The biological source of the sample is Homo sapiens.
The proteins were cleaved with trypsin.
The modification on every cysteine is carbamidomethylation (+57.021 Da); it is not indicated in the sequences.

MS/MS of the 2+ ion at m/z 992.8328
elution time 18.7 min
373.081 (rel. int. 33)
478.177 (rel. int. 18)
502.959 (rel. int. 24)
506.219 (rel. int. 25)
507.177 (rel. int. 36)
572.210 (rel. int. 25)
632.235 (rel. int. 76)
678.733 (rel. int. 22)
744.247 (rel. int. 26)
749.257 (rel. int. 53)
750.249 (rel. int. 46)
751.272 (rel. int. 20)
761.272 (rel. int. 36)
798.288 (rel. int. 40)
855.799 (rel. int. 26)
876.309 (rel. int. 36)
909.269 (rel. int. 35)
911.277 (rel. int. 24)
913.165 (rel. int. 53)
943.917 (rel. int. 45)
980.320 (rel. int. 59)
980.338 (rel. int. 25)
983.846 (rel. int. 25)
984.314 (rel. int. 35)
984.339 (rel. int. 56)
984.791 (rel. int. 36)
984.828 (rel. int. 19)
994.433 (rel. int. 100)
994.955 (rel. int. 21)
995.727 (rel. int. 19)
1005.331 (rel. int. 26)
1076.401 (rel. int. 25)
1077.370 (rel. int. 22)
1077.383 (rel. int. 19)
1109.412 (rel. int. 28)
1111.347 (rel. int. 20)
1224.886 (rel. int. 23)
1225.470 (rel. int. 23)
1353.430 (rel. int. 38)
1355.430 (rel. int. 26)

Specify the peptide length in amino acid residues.
15 residues.

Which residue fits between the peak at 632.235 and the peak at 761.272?
They sit 129.037 apart, and that matches glutamate (E) (residue mass 129.043).

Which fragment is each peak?
- y4, 506.219
- y5, 749.257
- y6, 909.269
- y7, 980.320
- y10, 1353.430
- b5, 632.235
- b6, 761.272
- b7, 876.309
- b8, 1005.331
- b9, 1076.401
- b3-H2O, 373.081
- b6-NH3, 744.247
- prec-H2O 2+, 983.846
- prec-NH3 2+, 984.314

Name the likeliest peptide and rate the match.
1. DCDLQEDEACY(ph)NCGR	0.99

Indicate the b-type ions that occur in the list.
b5, b6, b7, b8 and b9.

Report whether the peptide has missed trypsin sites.
Missed sites: 0.